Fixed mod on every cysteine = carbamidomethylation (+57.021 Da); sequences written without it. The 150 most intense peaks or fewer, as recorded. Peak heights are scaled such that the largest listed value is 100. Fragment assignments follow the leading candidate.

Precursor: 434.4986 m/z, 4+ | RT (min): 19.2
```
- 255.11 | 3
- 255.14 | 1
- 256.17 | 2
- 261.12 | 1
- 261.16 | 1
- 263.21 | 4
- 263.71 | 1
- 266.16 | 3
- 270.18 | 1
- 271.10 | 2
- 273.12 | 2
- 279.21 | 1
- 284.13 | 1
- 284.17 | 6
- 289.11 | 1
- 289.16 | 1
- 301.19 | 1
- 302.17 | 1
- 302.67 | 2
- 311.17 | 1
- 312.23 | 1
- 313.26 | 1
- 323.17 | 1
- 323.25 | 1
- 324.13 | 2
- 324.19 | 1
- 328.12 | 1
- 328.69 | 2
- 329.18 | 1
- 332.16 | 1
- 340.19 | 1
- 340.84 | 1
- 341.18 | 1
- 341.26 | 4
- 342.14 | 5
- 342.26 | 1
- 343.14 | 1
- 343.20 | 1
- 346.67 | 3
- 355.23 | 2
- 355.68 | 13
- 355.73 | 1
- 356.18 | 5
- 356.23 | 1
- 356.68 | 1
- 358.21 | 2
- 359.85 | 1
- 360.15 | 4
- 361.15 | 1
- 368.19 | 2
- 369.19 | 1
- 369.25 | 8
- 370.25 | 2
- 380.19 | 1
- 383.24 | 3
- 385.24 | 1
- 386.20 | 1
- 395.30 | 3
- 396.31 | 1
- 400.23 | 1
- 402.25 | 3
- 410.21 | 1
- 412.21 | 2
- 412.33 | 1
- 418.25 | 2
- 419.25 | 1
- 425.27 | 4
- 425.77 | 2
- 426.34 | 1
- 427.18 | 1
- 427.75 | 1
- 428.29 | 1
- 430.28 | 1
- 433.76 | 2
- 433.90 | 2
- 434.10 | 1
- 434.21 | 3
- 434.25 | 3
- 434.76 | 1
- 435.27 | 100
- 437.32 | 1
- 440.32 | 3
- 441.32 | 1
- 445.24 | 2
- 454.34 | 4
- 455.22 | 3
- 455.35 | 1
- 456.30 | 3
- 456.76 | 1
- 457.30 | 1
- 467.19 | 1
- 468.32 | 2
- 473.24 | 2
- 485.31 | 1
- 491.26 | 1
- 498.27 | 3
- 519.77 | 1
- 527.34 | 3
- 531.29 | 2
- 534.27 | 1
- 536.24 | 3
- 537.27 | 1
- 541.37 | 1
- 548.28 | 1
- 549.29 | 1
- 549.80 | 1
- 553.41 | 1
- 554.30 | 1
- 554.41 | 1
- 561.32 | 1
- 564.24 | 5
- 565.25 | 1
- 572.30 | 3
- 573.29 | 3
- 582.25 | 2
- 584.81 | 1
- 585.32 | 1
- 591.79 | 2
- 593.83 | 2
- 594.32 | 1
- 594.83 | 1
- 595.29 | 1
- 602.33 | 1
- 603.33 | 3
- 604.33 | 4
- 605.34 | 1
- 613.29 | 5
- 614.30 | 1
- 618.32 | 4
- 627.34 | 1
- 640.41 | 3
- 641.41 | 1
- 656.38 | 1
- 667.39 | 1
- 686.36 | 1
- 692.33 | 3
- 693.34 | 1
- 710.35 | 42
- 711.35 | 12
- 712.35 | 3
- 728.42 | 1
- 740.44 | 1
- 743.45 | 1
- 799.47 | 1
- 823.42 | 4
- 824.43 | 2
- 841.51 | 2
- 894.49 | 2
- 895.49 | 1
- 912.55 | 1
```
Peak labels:
284.17  y_2
383.24  y_3
498.27  y_4
613.29  y_5
710.35  y_6
355.68  y_6++
823.42  y_7
491.26  y_9++
519.77  y_10++
548.28  y_11++
591.79  y_12++
341.26  b_3
454.34  b_4
553.41  b_5
841.51  b_9
912.55  b_10
266.16  y_2-H2O
595.29  y_5-H2O
692.33  y_6-H2O
346.67  y_6-H2O++
323.25  b_3-H2O
437.32  b_4-NH3
313.26  a_3
426.34  a_4
273.12  internal-GGSA
289.11  internal-SGGS
312.23  internal-VIV
328.12  internal-PDD
329.18  internal-GSAL
427.18  internal-PDDV
440.32  internal-KVIV
467.19  internal-DDVH
564.24  internal-PDDVH
342.26  b_3 iso1
356.18  y_6++ iso1
356.68  y_6++ iso2
441.32  internal-KVIV iso1
554.41  b_5 iso1
565.25  internal-PDDVH iso1
614.30  y_5 iso1
693.34  y_6-H2O iso1
711.35  y_6 iso1
712.35  y_6 iso2
824.43  y_7 iso1
Best match: IKVIVSGGSALPDDVHK [99%]
Mods: none
Chemical formula: C77H131N21O24
Calculated mass: 1733.9676 Da
Intensity explained: 36%
Bonds covered: 13 of 16
Protein: Long-chain-fatty-acid CoA ligase (MXAN_1528, Q1DC43)
Observed mass: 1733.965 Da

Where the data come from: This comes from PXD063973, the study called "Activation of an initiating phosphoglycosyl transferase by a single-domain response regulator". The origin of the sample is Myxococcus xanthus DK 1622. Sample conditions: strain: DK1622 background; material: cells. The proteins had been digested by trypsin. Spectra were recorded on Orbitrap Exploris 480 using HCD fragmentation.